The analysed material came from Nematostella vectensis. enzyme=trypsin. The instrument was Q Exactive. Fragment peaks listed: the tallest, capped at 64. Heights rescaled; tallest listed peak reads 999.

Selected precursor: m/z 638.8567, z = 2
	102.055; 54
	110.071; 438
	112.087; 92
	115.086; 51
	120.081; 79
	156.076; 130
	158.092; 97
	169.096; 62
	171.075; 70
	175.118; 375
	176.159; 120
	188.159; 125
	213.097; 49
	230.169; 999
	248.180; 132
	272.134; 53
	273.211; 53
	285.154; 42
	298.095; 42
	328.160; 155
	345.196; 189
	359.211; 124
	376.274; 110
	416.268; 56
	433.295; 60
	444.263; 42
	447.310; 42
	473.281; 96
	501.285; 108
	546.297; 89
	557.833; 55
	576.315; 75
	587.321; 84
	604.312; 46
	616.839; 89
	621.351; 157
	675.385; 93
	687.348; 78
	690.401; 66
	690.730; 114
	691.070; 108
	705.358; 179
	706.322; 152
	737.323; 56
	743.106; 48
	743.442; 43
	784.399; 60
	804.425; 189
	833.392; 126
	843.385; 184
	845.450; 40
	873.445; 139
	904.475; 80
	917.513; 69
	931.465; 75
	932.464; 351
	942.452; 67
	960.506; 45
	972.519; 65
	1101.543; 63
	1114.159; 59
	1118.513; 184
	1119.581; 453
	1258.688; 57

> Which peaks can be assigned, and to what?
175.118 y1 +R, 473.281 y4 +LAN, 960.506 y9, 576.315 b4, 675.385 b5 +V, 804.425 b6 +E, 917.513 b7 +L, 158.092 y1-NH3, 272.134 y2-NH3, 501.285 b3-H2O, 102.055 imm E, 112.087 imm R-NH3, 230.169 intact tag

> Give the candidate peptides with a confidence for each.
[TMT6plex]-STTGVELANR (0.99)

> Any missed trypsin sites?
No.

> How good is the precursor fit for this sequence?
The mass error is +0.2 ppm, as the calculated m/z is 638.8566.

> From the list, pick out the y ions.
y1, y4 and y9.

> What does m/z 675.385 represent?
m/z 675.385 = b5; the first 5 residues (STTGV), charge 1+.